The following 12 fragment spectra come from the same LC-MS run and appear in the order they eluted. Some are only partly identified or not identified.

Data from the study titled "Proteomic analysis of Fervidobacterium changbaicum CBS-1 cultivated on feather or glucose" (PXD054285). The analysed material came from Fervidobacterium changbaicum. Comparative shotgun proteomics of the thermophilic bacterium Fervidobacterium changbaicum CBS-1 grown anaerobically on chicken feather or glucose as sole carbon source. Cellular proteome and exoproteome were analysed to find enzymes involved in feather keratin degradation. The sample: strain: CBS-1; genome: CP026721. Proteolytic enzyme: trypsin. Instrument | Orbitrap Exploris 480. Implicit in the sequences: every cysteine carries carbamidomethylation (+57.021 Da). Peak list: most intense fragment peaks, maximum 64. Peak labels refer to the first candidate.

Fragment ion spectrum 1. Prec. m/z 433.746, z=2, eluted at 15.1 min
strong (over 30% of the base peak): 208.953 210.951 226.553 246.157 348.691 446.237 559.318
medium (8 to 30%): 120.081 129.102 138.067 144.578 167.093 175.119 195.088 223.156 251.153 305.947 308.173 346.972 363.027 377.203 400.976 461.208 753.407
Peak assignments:
175.119	y1 +R
246.157	y2 +A
446.237	y4 +AE
559.318	y5 +I
348.691	y6++ +H
753.407	y7 +G
377.203	y7++
308.173	b3 +IGH
167.093	internal-GH-CO
195.088	internal-GH
223.156	internal-HI-CO
251.153	internal-HI
Rank 1: IGHIAEAR
Confidence in the match: 0.99
Other contenders: -
Modifications: none
Precursor neutral mass: 865.477 Da

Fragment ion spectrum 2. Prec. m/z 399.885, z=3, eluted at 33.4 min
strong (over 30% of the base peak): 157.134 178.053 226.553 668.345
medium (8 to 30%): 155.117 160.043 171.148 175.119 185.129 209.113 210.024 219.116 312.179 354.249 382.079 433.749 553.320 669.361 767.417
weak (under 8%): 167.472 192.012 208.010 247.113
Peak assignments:
175.119	y1 +R
312.179	y2 +H
553.320	y5 +GAI
668.345	y6 +D
767.417	y7 +V
433.749	y8++ +V
185.129	b2 +AI
157.134	a2
Rank 1: AIM(+15.99)VVDGAIHR
Confidence in the match: 0.99
Other contenders: -
Modifications: oxidation on M3
Precursor neutral mass: 1196.633 Da

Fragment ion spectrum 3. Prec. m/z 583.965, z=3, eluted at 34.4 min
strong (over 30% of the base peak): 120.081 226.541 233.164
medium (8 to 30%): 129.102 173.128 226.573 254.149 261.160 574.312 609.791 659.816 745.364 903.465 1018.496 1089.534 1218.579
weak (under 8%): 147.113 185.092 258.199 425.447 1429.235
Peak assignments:
147.113	y1 +K
903.465	y7
1018.496	y8 +D
1089.534	y9 +A
1218.579	y10 +E
609.791	y10++
745.364	y13++ +ATV
261.160	b2 +FI
129.102	y1-H2O
233.164	a2
120.081	imm. F
Rank 1: FIATVEADTHENFKK
Confidence in the match: 0.90
Other contenders: -
Modifications: none
Precursor neutral mass: 1748.873 Da

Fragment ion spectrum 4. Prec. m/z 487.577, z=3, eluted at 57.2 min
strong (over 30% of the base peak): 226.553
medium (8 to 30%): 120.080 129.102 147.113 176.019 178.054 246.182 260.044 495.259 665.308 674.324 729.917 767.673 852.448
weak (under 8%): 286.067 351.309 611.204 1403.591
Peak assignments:
147.113	y1 +K
246.182	y2 +V
852.448	y8
495.259	y9++ +H
674.324	y12++ +GWD
129.102	y1-H2O
Rank 1: LGWDHDTGYGLVK
Confidence in the match: 0.90
Other contenders: -
Modifications: none
Precursor neutral mass: 1459.709 Da

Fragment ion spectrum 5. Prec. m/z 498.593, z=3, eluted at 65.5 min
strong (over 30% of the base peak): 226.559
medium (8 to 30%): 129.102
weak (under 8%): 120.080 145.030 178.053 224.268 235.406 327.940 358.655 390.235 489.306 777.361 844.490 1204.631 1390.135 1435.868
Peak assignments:
390.235	y4
489.306	y5 +V
777.361	b6
129.102	y1-H2O
120.080	imm. F
Rank 1: KGEWFEVEVSVGK
Confidence in the match: 0.90
Other contenders: -
Modifications: none
Precursor neutral mass: 1492.757 Da

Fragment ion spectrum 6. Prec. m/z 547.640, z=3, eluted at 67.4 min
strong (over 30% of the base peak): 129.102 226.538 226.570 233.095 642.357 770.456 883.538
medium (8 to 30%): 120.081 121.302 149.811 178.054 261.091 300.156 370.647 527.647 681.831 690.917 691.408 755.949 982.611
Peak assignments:
642.357	y6
770.456	y7 +K
883.538	y8 +L
982.611	y9 +V
690.917	y13++
261.091	b2 +ME
233.095	a2
300.156	internal-GEL
Rank 1: MEVGELVLKGEIPAR
Confidence in the match: 0.90
Other contenders: -
Modifications: none
Precursor neutral mass: 1639.898 Da

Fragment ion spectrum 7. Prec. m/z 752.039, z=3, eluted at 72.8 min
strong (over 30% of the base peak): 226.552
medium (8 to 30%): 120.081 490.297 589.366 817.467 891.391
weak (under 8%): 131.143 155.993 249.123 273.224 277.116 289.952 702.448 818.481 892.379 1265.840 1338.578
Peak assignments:
490.297	y4
589.366	y5 +V
702.448	y6 +I
817.467	y7 +D
277.116	b2 +FE
891.391	b7
1338.578	b11
249.123	a2
120.081	imm. F
Rank 1: FEAEREEFEGNVDIVLTTR
Confidence in the match: 0.90
Other contenders: -
Modifications: none
Precursor neutral mass: 2253.095 Da

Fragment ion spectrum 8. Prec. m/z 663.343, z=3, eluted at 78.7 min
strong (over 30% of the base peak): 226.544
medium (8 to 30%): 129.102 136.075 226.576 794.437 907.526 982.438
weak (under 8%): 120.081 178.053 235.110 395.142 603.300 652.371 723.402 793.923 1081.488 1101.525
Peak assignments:
652.371	y6
723.402	y7 +A
794.437	y8 +A
907.526	y9 +I
982.438	b9
1081.488	b10 +V
129.102	y1-H2O
136.075	imm. Y
Rank 1: DPHSVLEGM(+15.99)VIAAYTIGAK
Confidence in the match: 0.90
Other contenders: -
Modifications: oxidation on M9
Precursor neutral mass: 1987.007 Da

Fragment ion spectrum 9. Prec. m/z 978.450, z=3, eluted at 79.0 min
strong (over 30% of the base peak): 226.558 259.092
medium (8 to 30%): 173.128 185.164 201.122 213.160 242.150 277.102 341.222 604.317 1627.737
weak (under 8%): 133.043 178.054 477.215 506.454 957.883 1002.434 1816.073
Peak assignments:
277.102	y2 +EE
477.215	y4 +SI
213.160	b2 +VL
341.222	b3 +Q
1002.434	b18++
259.092	y2-H2O
185.164	a2
133.043	imm. C(cam)
Rank 1: VLQPETDLECAKDAADSCPTAAISIEE
Confidence in the match: 0.60
Other contenders: anything else - 0.40
Precursor neutral mass: 2932.328 Da

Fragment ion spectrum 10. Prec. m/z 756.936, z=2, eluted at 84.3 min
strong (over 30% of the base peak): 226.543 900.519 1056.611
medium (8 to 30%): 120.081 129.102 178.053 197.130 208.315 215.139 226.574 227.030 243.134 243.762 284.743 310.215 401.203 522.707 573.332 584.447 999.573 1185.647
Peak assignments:
573.332	y5
900.519	y8 +EVV
999.573	y9 +V
1056.611	y10 +G
1185.647	y11 +E
215.139	b2 +LT
197.130	b2-H2O
310.215	b3-H2O
243.134	internal-LE
401.203	internal-TLEG
Rank 1: LTLEGVEVVAVVER
Confidence in the match: 0.90
Other contenders: -
Modifications: none
Precursor neutral mass: 1511.857 Da

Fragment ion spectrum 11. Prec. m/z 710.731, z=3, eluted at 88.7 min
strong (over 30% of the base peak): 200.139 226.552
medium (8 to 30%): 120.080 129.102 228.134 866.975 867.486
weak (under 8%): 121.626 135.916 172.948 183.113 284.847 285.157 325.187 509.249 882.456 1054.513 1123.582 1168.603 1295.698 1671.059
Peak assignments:
1054.513	y9
1295.698	y11 +KL
866.975	y15++
228.134	b2 +NI
285.157	b3 +G
129.102	y1-H2O
200.139	a2
325.187	internal-PLN
120.080	imm. F
Rank 1: NIGIPLNLKLTDFNEISTK
Confidence in the match: 0.90
Other contenders: -
Modifications: none
Precursor neutral mass: 2129.171 Da

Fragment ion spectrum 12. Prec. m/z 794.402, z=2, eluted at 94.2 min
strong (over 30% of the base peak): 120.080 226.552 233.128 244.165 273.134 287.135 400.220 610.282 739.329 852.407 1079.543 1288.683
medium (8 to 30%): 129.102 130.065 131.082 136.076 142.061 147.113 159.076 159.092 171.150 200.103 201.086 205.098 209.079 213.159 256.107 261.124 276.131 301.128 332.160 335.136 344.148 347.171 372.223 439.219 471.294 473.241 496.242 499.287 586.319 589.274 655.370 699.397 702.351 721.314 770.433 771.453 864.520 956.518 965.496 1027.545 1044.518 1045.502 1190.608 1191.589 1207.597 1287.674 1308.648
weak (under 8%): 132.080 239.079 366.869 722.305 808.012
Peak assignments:
147.113	y1 +K
244.165	y2 +P
473.241	y4 +ND
586.319	y5 +L
699.397	y6 +L
770.433	y7 +A
956.518	y8 +W
1027.545	y9 +A
1190.608	y10 +Y
1287.674	y11 +P
301.128	b2 +NW
129.102	y1-H2O
273.134	a2
332.160	internal-PYA
589.274	internal-PYAWA
136.076	imm. Y
159.092	imm. W
1288.683	y11 isotope
Rank 1: NWPYAWALLNDPK
Confidence in the match: 0.99
Other contenders: -
Modifications: none
Precursor neutral mass: 1586.789 Da
Likely interfering peptide: SAQIVVGFAAETQNIIENGYEK/3 at m/z 794.40, with b2 159.076, b3 287.135, b4 400.220, y3 439.219, y4 496.242, b5 499.287, y5 610.282, y6 739.329, y7 852.407, y8 965.496, y10 1207.597, y11 1308.648